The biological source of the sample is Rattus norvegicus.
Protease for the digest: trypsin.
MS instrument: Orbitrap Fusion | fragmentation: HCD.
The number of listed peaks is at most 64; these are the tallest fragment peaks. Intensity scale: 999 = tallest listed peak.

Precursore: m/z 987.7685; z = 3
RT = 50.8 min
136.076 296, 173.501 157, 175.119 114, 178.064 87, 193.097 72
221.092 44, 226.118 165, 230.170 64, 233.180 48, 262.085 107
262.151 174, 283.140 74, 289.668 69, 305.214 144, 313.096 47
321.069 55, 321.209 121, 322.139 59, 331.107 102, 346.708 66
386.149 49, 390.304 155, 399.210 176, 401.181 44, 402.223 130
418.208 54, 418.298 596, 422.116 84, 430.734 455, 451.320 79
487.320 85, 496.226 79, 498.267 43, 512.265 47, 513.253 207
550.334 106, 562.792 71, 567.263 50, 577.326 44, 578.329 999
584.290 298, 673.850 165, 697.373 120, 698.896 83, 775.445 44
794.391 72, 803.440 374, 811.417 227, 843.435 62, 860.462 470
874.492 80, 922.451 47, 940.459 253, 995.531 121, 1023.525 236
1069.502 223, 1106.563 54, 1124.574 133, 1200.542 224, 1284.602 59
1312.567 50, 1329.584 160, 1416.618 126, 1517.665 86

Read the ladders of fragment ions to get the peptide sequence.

Precursor record: m/z 987.7685 | charge 3+ | neutral mass 2960.284 Da.

y series read C-terminus first; origin at water plus a proton (19.018):
y1 175.119: +156.101 = R
y2 262.151: +87.032 = S
y3 399.210: +137.059 = H
y4 513.253: +114.043 = N
y5 584.290: +71.037 = A
y6 697.373: +113.083 = L/I
y7 811.417: +114.044 = N
y8 940.459: +129.042 = E
y9 1069.502: +129.043 = E
y10 1200.542: +131.040 = M
y11 1329.584: +129.042 = E
y12 1416.618: +87.034 = S
y13 1517.665: +101.047 = T
From the end of the y ladder to the whole peptide (MH+): 1443.63 = a gap, left open

Stepping through the b ions from the N-terminus, beginning from a proton (1.007):
b1 418.298: +417.291 = L/I with the terminal +304.21
b2 578.329: +160.031 = C(+57.02)
b4 803.440: +225.111 = a gap that could be P + Q
b5 860.462: +57.022 = G
b6 1023.525: +163.063 = Y
b7 1124.574: +101.049 = T
b8 1284.602: +160.028 = C(+57.02)

Joining the ladders at b 1284.602 and y 1517.665: 160.03 = C(+57.02)

Partial sequence: (tmtpro)-LC(cam){225.111}GYTC(cam)C(cam)TSEMEENLANHSR. Leu and Ile weigh the same, so both are written L.

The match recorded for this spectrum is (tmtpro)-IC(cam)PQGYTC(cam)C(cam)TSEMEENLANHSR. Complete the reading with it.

PQ weighs 225.111, for the gap of 225.111.
Whole peptide: calculated 2960.285 Da, measured 2960.284.

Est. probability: 99%
Fragment assignments:
  136.076 Imm-Y
  175.119 y1
  193.097 int(GY-CO)
  221.092 int(GY)
  226.118 int(PQ)
  262.085 int(TC(cam))
  262.151 y2
  283.140 int(PQG)
  305.214 intact tag
  321.069 int(C(cam)C(cam))
  322.139 int(GYT)
  386.149 int(C(cam)PQ)
  390.304 a1
  399.210 y3
  418.298 b1
  422.116 int(TC(cam)C(cam))
  496.226 y4-NH3
  513.253 y4
  550.334 a2
  567.263 y5-NH3
  578.329 b2
  584.290 y5
  697.373 y6
  775.445 a4
  794.391 y7-NH3
  803.440 b4
  811.417 y7
  843.435 b5-NH3
  860.462 b5
  922.451 y8-H2O
  940.459 y8
  995.531 a6
  1023.525 b6
  1069.502 y9
  1106.563 b7-H2O
  1124.574 b7
  1200.542 y10
  1284.602 b8
  1312.567 y11-NH3
  1329.584 y11
  1416.618 y12
  1517.665 y13